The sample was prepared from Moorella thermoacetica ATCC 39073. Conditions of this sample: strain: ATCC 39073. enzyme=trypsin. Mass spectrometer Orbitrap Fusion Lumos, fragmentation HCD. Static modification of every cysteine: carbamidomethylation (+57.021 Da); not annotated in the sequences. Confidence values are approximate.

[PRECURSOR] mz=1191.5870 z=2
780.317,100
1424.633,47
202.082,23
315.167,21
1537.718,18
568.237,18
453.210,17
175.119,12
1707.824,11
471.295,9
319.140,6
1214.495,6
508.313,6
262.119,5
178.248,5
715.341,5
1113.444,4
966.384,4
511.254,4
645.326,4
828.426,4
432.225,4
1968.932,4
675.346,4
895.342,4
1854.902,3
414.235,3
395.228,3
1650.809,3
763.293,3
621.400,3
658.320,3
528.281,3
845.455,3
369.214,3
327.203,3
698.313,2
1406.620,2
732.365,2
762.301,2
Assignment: SNLVNFGILPLTFADPDDYDR
Chance of being right: 0.99
Other candidates: none in contention
PTMs: none; Formula: C108H160N26O35; Calculated monoisotopic mass: 2381.1539 Da; Mass error: +2.3 ppm; Matched intensity: 92%; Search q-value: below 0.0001; Residues the ladder does not order: S1-N2, P10-L11, P16-D17, Y19-D20
Identified fragments: 780.317 [y6]; 1424.633 [y12]; 202.082 [b2]; 315.167 [b3]; 1537.718 [y13]; 568.237 [y4]; 453.210 [y3]; 175.119 [y1]; 1707.824 [y15]; 319.140 [int(NFG)]; 1214.495 [y10]; 262.119 [int(NF)]; 715.341 [b7-NH3]; 1113.444 [y9]; 966.384 [y8]; 511.254 [b5-NH3]; 645.326 [int(PLTFAD)]; 828.426 [b8-NH3]; 432.225 [int(NFGI)]; 1968.932 [y17]; 675.346 [b6]; 895.342 [y7]; 1854.902 [y16]; 414.235 [b4]; 1650.809 [y14]; 763.293 [y6-NH3]; 658.320 [b6-NH3]; 528.281 [b5]; 845.455 [b8]; 327.203 [int(NLV)]; 1406.620 [y12-H2O]; 732.365 [b7]; 762.301 [y6-H2O]